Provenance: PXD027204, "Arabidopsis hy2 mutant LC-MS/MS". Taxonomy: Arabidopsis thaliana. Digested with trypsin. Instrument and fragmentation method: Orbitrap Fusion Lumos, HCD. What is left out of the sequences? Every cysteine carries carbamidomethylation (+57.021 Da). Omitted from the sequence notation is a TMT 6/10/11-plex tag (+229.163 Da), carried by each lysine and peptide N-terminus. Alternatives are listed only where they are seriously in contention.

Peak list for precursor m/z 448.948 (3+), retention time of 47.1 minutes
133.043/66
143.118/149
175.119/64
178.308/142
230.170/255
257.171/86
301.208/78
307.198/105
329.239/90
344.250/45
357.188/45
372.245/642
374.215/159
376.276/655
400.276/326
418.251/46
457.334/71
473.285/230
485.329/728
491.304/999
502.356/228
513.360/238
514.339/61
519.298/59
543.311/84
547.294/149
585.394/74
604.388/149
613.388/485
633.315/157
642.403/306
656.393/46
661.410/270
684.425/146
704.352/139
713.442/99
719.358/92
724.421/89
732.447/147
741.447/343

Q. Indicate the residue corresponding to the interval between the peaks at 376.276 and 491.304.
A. Observed 115.028, residue mass 115.027, matched to aspartate (D).

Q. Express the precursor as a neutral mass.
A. M = (m/z − 1.00728) × 3 = 1343.822 Da.

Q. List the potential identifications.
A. AALQAGIDK
Estimated confidence: 99%
Also possible: -

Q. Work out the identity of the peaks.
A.
- y1, 376.276
- y2, 491.304
- y3, 604.388
- y4, 661.410
- y5, 732.447
- b1, 301.208
- b2, 372.245
- b3, 485.329
- b4, 613.388
- b5, 684.425
- b6, 741.447
- b6-NH3, 724.421
- a2, 344.250
- a3, 457.334
- a4, 585.394
- cleaved tag, 230.170
Probable co-eluting peptide: VALEACVQAR, charge 3, m/z 449.25; its peaks: y1 175.119, y3 374.215, b2 400.276, y4 473.285, b3 513.360, y5 633.315, b4 642.403, y6 704.352, b5 713.442